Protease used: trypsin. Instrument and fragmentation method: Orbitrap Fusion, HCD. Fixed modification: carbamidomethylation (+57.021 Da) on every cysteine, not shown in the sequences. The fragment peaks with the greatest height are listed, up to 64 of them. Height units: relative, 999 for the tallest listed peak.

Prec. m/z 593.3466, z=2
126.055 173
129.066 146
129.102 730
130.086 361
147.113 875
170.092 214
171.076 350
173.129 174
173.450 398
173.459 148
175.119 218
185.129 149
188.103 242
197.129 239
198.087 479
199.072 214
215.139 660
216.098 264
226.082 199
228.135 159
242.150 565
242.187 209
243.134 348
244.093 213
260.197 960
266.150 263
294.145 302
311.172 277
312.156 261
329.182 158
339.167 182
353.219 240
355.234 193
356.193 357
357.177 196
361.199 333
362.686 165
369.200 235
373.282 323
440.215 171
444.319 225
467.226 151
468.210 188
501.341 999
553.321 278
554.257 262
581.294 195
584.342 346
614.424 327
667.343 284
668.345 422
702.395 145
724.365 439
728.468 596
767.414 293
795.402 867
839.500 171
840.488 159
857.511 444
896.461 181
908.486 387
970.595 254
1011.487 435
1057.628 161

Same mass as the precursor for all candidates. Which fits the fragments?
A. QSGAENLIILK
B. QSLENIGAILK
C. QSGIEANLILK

B. b and y ion matches: 6 for A, 12 for B and 6 for C.

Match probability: 99%
Annotated peaks: int(GA) (129.066), y1-H2O (129.102), y1-NH3 (130.086), y1 (147.113), int(AI) (185.129), a2 (188.103), b2-H2O (198.087), b2-NH3 (199.072), b2 (216.098), int(EN-H2O) (226.082), int(NI) (228.135), int(IGA) (242.150), y2-H2O (242.187), int(EN) (244.093), y2 (260.197), b3-H2O (311.172), b3-NH3 (312.156), b3 (329.182), int(LEN-H2O) (339.167), int(IGAI) (355.234), int(NIGA) (356.193), int(LEN) (357.177), y3 (373.282), b4-H2O (440.215), y4 (444.319), y5 (501.341), b5-H2O (554.257), parent-H2O(2+) (584.342), y6 (614.424), b6-H2O (667.343), b7-H2O (724.365), y7 (728.468), b8-H2O (795.402), y8-H2O (839.500), y8-NH3 (840.488), y8 (857.511), b9-H2O (908.486), y9 (970.595), y10 (1057.628)
Probable co-eluting peptide: EIGVIASVDEVDAIGHR (3+), giving y1 (175.119), b2 (243.134), y3 (369.200), y5 (553.321), y6 (668.345), y7 (767.414), y8 (896.461), y9 (1011.487)